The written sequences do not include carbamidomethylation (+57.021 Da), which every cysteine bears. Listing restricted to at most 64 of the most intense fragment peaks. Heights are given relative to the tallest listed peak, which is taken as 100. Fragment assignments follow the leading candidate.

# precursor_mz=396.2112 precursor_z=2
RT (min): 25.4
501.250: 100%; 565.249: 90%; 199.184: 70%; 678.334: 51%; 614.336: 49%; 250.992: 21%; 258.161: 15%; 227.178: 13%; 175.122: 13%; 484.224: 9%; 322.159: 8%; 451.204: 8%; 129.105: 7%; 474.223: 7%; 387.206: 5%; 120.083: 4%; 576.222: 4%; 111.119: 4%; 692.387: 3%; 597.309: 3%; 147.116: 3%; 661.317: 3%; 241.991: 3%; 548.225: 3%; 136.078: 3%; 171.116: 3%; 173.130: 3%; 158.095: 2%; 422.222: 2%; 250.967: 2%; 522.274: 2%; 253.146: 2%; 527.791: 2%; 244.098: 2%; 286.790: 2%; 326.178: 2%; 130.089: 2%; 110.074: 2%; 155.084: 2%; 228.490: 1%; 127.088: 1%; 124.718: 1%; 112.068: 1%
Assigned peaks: 158.095 is y1-17, 175.122 is y1, 199.184 is a2, 227.178 is b2, 244.098 is internal-NE, 258.161 is y2-64, 322.159 is y2, 387.206 is precursor-18^2+, 451.204 is y3, 501.250 is y4-64, 548.225 is y4-17, 565.249 is y4, 614.336 is y5-64, 678.334 is y5
Call: ILNEM[+15.9949]R (0.99)
Mods: oxidation on M5 | Monoisotopic mass: 790.4007 Da | Error: +9.0 ppm | Matched intensity: 80% | Precursor neutral mass: 790.408 Da | Residues the ladder does not order: none

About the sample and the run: Sample origin: Homo sapiens. Proteins were cut into peptides with trypsin. Fragmentation | HCD.